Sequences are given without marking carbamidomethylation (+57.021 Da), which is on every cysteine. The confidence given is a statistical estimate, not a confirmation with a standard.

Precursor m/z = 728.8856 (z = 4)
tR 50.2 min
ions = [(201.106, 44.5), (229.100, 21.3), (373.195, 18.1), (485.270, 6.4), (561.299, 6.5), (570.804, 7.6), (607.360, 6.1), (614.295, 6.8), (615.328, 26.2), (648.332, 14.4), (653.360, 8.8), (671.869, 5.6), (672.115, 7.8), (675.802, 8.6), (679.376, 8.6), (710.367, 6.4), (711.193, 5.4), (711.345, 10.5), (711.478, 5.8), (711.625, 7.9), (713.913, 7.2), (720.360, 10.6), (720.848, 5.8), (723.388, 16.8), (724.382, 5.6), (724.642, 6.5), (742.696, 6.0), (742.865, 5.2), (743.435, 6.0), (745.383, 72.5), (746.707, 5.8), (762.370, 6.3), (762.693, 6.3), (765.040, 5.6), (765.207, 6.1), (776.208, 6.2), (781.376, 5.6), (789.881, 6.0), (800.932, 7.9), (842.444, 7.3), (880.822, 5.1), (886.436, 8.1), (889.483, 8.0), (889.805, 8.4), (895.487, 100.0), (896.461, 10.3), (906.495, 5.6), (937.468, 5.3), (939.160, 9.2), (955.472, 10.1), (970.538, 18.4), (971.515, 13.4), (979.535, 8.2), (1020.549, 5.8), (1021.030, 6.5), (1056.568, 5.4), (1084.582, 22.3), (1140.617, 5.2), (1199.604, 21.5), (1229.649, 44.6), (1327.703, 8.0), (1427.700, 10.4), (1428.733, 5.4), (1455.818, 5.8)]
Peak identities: y5+ at 561.299, y6+ +S at 648.332, y7+ +P at 745.383, y7++ at 373.195, y12+ at 1229.649, y12++ at 615.328, y13++ +K at 679.376, y15++ +DK at 800.932, y18++ +PFI at 979.535, y18+++ at 653.360, y25+++ at 895.487, y25++++ at 671.869, y26+++ +M at 939.160, b2+ +PM at 229.100, b9+ at 955.472, b13+ at 1427.700, b15++ +KK at 842.444, b20++ at 1084.582, b20+++ at 723.388, y18-H2O++ at 970.538, a2+ at 201.106, precursor-H2O++++ at 724.382, precursor+++ at 971.515, internal PTSAK at 485.270, y25++++ isotope at 672.115
Call: PMPSRPSTTPFIDKKPTSAKPSSTTPR
Match confidence: probable
Modified residues: none
Formula: C127H210N36O40S
Calculated mass: 2911.5226 Da
Intensity explained: 65%
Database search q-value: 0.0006
Organism: Homo sapiens
Precursor neutral mass: 2911.513 Da
Order not shown by the fragments: P3-T9, P10-I12, P16-K20, S23-R27

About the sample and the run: The sample analysed here came from Homo sapiens. Enzyme: trypsin. Instrument: Q Exactive HF, HCD.